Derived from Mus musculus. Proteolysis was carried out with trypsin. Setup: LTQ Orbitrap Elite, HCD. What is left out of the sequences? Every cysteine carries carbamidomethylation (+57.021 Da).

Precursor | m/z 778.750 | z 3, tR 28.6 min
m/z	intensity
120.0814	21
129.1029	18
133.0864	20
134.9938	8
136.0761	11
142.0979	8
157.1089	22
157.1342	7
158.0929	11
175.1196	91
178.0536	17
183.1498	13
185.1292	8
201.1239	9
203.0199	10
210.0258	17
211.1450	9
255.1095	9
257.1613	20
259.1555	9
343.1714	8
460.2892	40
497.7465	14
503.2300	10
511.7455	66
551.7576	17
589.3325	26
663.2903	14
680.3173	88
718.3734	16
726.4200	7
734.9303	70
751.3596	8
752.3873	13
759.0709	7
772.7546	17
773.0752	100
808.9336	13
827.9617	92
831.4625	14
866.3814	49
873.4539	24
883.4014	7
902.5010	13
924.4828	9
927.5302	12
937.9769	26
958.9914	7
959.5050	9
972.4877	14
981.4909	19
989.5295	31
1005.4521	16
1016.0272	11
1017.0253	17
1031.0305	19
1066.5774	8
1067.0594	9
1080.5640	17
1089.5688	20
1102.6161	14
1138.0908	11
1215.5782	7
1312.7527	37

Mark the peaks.
175.1196 = y1, 460.2892 = y4, 589.3325 = y5, 718.3734 = y6, 831.4625 = y7, 902.5010 = y8, 989.5295 = y9, 1102.6161 = y10, 1312.7527 = y12, 734.9303 = y13 2+, 827.9617 = y15 2+, 1016.0272 = y18 2+, 1089.5688 = y19 2+, 680.3173 = b5, 751.3596 = b6, 866.3814 = b7, 511.7455 = b8 2+, 752.3873 = b13 2+, 808.9336 = b14 2+, 873.4539 = b15 2+, 937.9769 = b16 2+, 981.4909 = b17 2+, 1031.0305 = b18 2+, 1080.5640 = b19 2+, 157.1089 = y1-H2O, 158.0929 = y1-NH3, 257.1613 = y2-NH3, 726.4200 = y13-NH3 2+, 663.2903 = b5-NH3, 1005.4521 = b8-NH3, 503.2300 = b8-NH3 2+, 551.7576 = b9-NH3 2+, 773.0752 = precursor-NH3 3+, 157.1342 = internal-AL-CO, 183.1498 = internal-PL-CO, 185.1292 = internal-AL, 201.1239 = internal-LS, 211.1450 = internal-PL, 343.1714 = internal-ADR, 120.0814 = immonium F

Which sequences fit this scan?
RFNFDADRPLLSALEESVVR - 99%

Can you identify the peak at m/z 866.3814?
m/z 866.3814, ion b7, the first 7 residues (RFNFDAD), charge 1+.

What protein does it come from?
Nonsense-mediated mRNA decay factor SMG5 (Smg5, Q6ZPY2), residues 747 to 766.

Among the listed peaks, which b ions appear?
b5, b6, b7, b8, b13, b14, b15, b16, b17, b18 and b19.